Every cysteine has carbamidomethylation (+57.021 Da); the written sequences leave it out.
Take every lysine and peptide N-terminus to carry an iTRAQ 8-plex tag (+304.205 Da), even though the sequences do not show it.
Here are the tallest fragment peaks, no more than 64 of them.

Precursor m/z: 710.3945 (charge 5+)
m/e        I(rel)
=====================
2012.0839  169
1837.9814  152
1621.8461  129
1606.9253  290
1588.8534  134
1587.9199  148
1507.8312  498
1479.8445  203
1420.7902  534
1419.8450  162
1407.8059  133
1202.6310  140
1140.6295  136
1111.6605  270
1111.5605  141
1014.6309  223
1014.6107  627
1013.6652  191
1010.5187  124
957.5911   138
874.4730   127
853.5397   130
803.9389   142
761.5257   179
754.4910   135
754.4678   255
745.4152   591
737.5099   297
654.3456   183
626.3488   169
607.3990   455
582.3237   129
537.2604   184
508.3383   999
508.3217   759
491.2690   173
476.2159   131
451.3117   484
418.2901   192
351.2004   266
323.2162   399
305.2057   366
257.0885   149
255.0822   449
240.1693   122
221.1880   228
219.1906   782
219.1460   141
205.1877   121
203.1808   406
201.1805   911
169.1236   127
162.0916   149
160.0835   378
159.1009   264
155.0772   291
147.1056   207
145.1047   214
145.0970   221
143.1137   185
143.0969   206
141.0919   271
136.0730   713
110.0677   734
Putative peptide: KYGGPPPDSVYSGVQPGIGTEVFVGK
Confidence: secure
Other candidates: none
Bond coverage: 14 of 25
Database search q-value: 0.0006
Taxon: Mus musculus
Neutral mass: 3546.936 Da
Annotated peaks:
  508.3383 y2
  136.0730 imm. Y
  1014.6107 b4
  745.4152 b9-H2O++
  1420.7902 b8
  1507.8312 b9
  451.3117 y1
  607.3990 y3
  737.5099 b1
  1606.9253 b10
  1111.6605 b5
  754.4678 y4
  803.9389 b10++
  957.5911 b3
  1140.6295 y8
  1588.8534 b10-H2O
  1407.8059 y11
  853.5397 y5

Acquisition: This one is from Mus musculus. Sample details: material: cultured fibroblast cells; time: 24 h treatment; medium: DMEM with 10% fetal bovine serum; mixed in run: normal NIH-3T3 and Ras-transformed NIH-3T3 cells treated with vehicle (DMSO), geldanamycin, PU-H71 or pochoxime A. Protease used: trypsin. MS instrument: TripleTOF 5600.